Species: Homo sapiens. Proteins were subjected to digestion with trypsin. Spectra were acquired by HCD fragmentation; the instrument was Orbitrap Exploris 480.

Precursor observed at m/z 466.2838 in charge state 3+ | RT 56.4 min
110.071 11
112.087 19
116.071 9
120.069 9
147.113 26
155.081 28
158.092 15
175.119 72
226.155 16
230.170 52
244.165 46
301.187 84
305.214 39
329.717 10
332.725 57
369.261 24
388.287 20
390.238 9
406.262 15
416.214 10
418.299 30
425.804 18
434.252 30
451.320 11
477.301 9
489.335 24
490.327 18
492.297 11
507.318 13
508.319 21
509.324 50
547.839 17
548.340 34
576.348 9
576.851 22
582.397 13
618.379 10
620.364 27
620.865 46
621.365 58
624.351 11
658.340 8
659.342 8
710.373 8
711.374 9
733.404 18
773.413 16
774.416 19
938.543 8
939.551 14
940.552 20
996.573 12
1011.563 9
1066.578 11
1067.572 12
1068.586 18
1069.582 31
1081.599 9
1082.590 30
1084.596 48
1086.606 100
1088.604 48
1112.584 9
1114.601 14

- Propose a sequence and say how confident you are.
  (tmtpro)-LAEDGK(tmtpro)R
Est. probability: 0.98

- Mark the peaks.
  y1 = 175.119, y3^2+ = 332.725, whole tag = 305.214, b1 = 418.299, b2 = 489.335, imm(R-17) = 112.087, b4 = 733.404, y1-17 = 158.092, b3 = 618.379, y4^2+ = 390.238

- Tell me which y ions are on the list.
  y1, y3 and y4.

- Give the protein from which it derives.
  Matrilin-2 (MATN2, O00339), residues 311 to 317.

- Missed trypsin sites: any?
  The peptide has 1, after K6.